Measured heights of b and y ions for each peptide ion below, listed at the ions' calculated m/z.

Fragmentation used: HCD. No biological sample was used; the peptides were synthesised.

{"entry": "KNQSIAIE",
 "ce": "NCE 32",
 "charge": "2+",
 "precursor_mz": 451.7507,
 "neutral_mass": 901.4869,
 "mz": [148.060,642.357,261.145,571.320,458.236,755.441,371.204,243.145,286.164,321.682,229.622,332.182],
 "height": [100.0,87.0,32.0,30.0,16.0,12.0,7.0,6.0,2.0,2.0,1.0,1.0],
 "ion": ["y(1)+","b(6)+","y(2)+","b(5)+","b(4)+","b(7)+","b(3)+","b(2)+","b(5)++","b(6)++","b(4)++","y(3)+"]}

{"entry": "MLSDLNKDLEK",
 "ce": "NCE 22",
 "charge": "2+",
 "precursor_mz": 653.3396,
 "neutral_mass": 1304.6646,
 "mz": [531.277,1061.547,245.132,587.819,389.239,147.113,917.440,1159.566,746.404,447.191,974.515,859.488,276.155,1030.524,504.266,1174.631,632.361,487.761,332.164,560.275,580.287,674.318],
 "height": [100.0,92.0,45.0,38.0,35.0,33.0,33.0,32.0,18.0,17.0,17.0,16.0,10.0,10.0,9.0,9.0,8.0,6.0,5.0,5.0,4.0,4.0],
 "ion": ["y(9)++","y(9)+","b(2)+","y(10)++","y(3)+","y(1)+","b(8)+","b(10)+","y(6)+","b(4)+","y(8)+","y(7)+","y(2)+","b(9)+","y(4)+","y(10)+","y(5)+","y(8)++","b(3)+","b(5)+","b(10)++","b(6)+"]}

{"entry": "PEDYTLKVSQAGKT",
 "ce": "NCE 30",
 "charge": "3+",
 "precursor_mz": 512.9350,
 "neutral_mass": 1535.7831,
 "mz": [720.372,591.310,655.851,342.130,690.378,120.066,227.103,719.325,606.241,505.193,473.748,598.338,376.219,818.473,409.740,248.160,305.182,504.278,847.420,516.806,709.370,581.293,931.557,645.322,616.812,466.282,946.488,345.693,1032.605,1232.616,296.158],
 "height": [100.0,95.0,84.0,80.0,72.0,67.0,67.0,53.0,41.0,34.0,33.0,31.0,30.0,28.0,27.0,26.0,25.0,21.0,16.0,15.0,15.0,11.0,11.0,9.0,8.0,7.0,6.0,5.0,5.0,4.0,3.0],
 "ion": ["y(13)++","y(6)+","y(12)++","b(3)+","y(7)+","y(1)+","b(2)+","b(6)+","b(5)+","b(4)+","b(8)++","y(11)++","y(4)+","y(8)+","y(8)++","y(2)+","y(3)+","y(5)+","b(7)+","y(10)++","b(13)++","b(10)++","y(9)+","b(12)++","b(11)++","y(9)++","b(8)+","y(7)++","y(10)+","b(11)+","y(6)++"]}

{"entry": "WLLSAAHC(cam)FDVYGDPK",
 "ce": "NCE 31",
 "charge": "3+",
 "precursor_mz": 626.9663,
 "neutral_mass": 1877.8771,
 "mz": [244.166,790.364,300.171,733.822,846.906,147.113,619.269,1100.472,579.277,678.346,940.441,416.214,654.788,690.306,793.373,1237.531,601.277,1201.546],
 "height": [100.0,28.0,17.0,15.0,10.0,8.0,8.0,8.0,6.0,5.0,5.0,4.0,3.0,3.0,3.0,3.0,2.0,2.0],
 "ion": ["y(2)+","y(14)++","b(2)+","y(13)++","y(15)++","y(1)+","y(10)++","y(9)+","y(5)+","y(6)+","y(8)+","y(4)+","y(11)++","y(12)++","y(7)+","y(10)+","b(10)++","b(10)+"]}

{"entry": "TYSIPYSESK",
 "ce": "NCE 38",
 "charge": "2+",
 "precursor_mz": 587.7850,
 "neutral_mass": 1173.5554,
 "mz": [710.336,265.118,450.219,234.145,352.150,613.283,910.452,363.187,147.113,355.671,823.420],
 "height": [100.0,43.0,41.0,25.0,20.0,13.0,11.0,8.0,5.0,5.0,4.0],
 "ion": ["y(6)+","b(2)+","y(4)+","y(2)+","b(3)+","y(5)+","y(8)+","y(3)+","y(1)+","y(6)++","y(7)+"]}

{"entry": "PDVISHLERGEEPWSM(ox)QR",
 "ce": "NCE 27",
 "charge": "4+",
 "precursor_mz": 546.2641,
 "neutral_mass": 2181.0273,
 "mz": [537.245,681.836,695.665,730.362,487.244,549.271,410.692,454.893,657.323,767.359,213.087,450.213,723.324,325.169,879.405,624.300,710.817,820.377,312.155,269.126,823.402,586.606,303.178,557.595,617.315,835.889,411.879,524.283,935.947,175.119,649.330],
 "height": [100.0,99.0,71.0,57.0,56.0,40.0,38.0,38.0,30.0,24.0,18.0,18.0,17.0,15.0,15.0,14.0,13.0,13.0,11.0,9.0,9.0,8.0,7.0,7.0,7.0,5.0,3.0,3.0,3.0,2.0,2.0],
 "ion": ["y(4)+","b(12)++","y(17)+++","b(13)++","b(13)+++","b(14)+++","y(6)++","b(12)+++","y(16)+++","y(12)++","b(2)+","y(3)+","y(5)+","b(6)++","y(14)++","y(15)+++","y(11)++","y(6)+","b(3)+","y(4)++","b(14)++","y(14)+++","y(2)+","y(13)+++","b(11)++","y(13)++","b(11)+++","b(9)++","y(15)++","y(1)+","b(6)+"]}

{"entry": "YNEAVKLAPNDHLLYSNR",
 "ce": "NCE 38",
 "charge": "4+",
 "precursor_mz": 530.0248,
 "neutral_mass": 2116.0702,
 "mz": [652.341,614.807,539.257,765.425,650.326,902.484,376.194,175.119,278.114,1228.607,577.262,566.281,706.868,770.915,451.746,1017.511,407.156,478.193,509.259,1131.554,581.302,1299.644,289.162,514.279,652.010,818.441,889.478,547.302,570.981,820.449,871.449,920.489,1215.600,1412.728,705.357],
 "height": [100.0,85.0,62.0,60.0,33.0,24.0,22.0,21.0,19.0,17.0,15.0,13.0,13.0,13.0,12.0,10.0,7.0,7.0,7.0,7.0,5.0,5.0,4.0,4.0,3.0,3.0,3.0,2.0,2.0,2.0,2.0,2.0,2.0,2.0,1.0],
 "ion": ["y(5)+","y(10)++","y(4)+","y(6)+","y(11)++","y(7)+","y(3)+","y(1)+","b(2)+","y(10)+","b(5)+","y(9)++","y(12)++","y(13)++","y(7)++","y(8)+","b(3)+","b(4)+","y(8)++","y(9)+","b(15)+++","y(11)+","y(2)+","y(13)+++","y(17)+++","b(7)+","b(8)+","y(14)+++","y(15)+++","y(14)++","b(15)++","y(16)++","b(11)+","y(12)+","b(6)+"]}

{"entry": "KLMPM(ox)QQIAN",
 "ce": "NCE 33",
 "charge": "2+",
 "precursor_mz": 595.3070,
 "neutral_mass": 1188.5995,
 "mz": [133.061,373.227,204.098,242.186,437.220,873.432,745.374,617.315,817.387,986.516,309.161,493.762,1057.553],
 "height": [100.0,82.3,52.9,47.1,29.4,29.4,14.7,11.8,11.8,11.8,8.8,8.8,5.9],
 "ion": ["y(1)+","b(3)+","y(2)+","b(2)+","b(7)++","b(7)+","b(6)+","b(5)+","y(7)+","b(8)+","b(5)++","b(8)++","b(9)+"]}

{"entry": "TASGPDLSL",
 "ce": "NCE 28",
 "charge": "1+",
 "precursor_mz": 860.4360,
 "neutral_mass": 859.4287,
 "mz": [544.298,642.309,688.351,601.319,529.225,729.341,173.092,317.146,332.218,260.124,759.388,219.134,414.198],
 "height": [100.0,86.6,73.2,59.8,39.0,30.5,7.3,7.3,7.3,6.1,4.9,2.4,2.4],
 "ion": ["y(5)+","b(7)+","y(7)+","y(6)+","b(6)+","b(8)+","b(2)+","b(4)+","y(3)+","b(3)+","y(8)+","y(2)+","b(5)+"]}

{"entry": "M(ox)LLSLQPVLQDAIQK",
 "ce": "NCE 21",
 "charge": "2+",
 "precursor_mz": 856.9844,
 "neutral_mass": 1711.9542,
 "mz": [1011.583,702.385,374.211,1139.642,1339.758,261.127,574.327,461.243,1252.726,726.925,815.462,275.171,1452.842,898.507,147.113,388.255,459.293,1438.797,914.531,1325.713,1566.856,1254.676],
 "height": [100.0,56.0,33.0,30.0,24.0,18.0,17.0,12.0,10.0,9.0,8.0,6.0,6.0,4.0,3.0,3.0,3.0,3.0,2.0,2.0,2.0,1.0],
 "ion": ["y(9)+","b(6)+","b(3)+","y(10)+","y(12)+","b(2)+","b(5)+","b(4)+","y(11)+","y(13)++","y(7)+","y(2)+","y(13)+","b(8)+","y(1)+","y(3)+","y(4)+","b(13)+","y(8)+","b(12)+","b(14)+","b(11)+"]}

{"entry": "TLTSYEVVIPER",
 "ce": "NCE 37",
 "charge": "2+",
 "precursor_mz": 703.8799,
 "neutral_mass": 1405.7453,
 "mz": [401.214,712.435,841.478,613.367,215.139,1192.621,1091.573,514.298,1004.541,175.119,316.187,304.162,695.325],
 "height": [100.0,81.0,78.0,74.0,71.0,71.0,62.0,50.0,50.0,47.0,9.0,3.0,1.0],
 "ion": ["y(3)+","y(6)+","y(7)+","y(5)+","b(2)+","y(10)+","y(9)+","y(4)+","y(8)+","y(1)+","b(3)+","y(2)+","b(6)+"]}

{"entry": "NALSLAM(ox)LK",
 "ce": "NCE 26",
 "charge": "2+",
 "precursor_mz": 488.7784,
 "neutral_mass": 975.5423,
 "mz": [678.385,791.470,186.087,299.171,591.353,478.269,407.232,386.203,862.507,396.238,147.113,260.197],
 "height": [100.0,67.0,41.0,34.0,21.0,19.0,6.0,5.0,4.0,3.0,2.0,2.0],
 "ion": ["y(6)+","y(7)+","b(2)+","b(3)+","y(5)+","y(4)+","y(3)+","b(4)+","y(8)+","y(7)++","y(1)+","y(2)+"]}